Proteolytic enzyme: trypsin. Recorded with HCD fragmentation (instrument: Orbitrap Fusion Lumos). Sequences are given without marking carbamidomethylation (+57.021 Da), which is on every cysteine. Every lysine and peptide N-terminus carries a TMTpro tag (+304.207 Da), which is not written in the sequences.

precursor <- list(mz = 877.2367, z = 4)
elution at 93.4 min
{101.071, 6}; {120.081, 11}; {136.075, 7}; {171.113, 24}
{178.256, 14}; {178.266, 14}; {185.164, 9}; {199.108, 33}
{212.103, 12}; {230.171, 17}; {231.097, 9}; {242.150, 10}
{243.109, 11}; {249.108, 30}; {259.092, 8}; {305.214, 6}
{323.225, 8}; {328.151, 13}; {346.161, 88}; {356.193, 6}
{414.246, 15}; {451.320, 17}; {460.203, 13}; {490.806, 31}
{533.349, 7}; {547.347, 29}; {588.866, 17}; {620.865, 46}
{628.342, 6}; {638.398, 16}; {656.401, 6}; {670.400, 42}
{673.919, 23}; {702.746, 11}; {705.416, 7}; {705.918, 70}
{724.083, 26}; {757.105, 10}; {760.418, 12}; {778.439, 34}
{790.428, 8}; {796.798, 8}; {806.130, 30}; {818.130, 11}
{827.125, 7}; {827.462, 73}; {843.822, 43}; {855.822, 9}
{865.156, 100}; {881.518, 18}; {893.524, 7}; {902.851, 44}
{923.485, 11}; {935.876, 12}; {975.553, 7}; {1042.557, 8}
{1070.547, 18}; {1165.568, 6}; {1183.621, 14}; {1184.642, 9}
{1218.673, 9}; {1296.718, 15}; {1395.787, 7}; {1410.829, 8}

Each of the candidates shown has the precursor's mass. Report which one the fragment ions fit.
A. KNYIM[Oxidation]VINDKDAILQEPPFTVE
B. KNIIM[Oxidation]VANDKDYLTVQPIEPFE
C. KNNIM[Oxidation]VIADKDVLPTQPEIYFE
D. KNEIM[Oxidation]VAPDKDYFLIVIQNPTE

The peptide is KNEIM[Oxidation]VAPDKDYFLIVIQNPTE (D). Matched ions (b and y): 0 for A, 0 for B, 0 for C and 15 for D.

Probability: 90%
Ions assigned: b14 3+ (865.16) | y3 (346.16) | b13 3+ (827.46) | b7 2+ (705.92) | b5 2+ (620.87) | b15 3+ (902.85) | b6 2+ (670.40) | b12 3+ (778.44) | internal PT (199.11) | b3 2+ (490.81) | y2 (249.11) | b4 2+ (547.35) | b11 3+ (724.08) | internal VA (171.11) | internal PDKDYF (1070.55) | y3-H2O (328.15) | y4 (460.20) | internal NP (212.10) | internal PDKD (760.42) | b16 3+ (935.88) | immonium F (120.08) | internal PDKDY (923.49) | internal QN (243.11) | internal IQ (242.15) | y2-H2O (231.10) | b7 (1410.83) | immonium Y (136.08) | cleaved tag (305.21) | immonium Q (101.07) | internal IQN (356.19)